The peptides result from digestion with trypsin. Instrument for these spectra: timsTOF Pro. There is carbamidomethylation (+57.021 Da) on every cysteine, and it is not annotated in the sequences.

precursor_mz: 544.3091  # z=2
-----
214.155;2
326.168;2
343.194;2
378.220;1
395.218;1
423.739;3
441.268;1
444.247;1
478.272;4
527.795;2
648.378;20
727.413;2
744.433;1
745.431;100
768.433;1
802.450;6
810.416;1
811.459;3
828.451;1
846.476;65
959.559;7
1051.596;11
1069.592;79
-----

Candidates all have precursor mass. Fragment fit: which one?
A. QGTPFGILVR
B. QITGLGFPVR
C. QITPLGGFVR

C. Matched b and y ions: 1 for A, 5 for B and 7 for C.

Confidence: almost certain, 99%
Assigned peaks: 214.155 = a2, 326.168 = b3-NH3, 343.194 = b3, 423.739 = y8^2, 478.272 = y4, 648.378 = y6, 745.431 = y7, 846.476 = y8, 959.559 = y9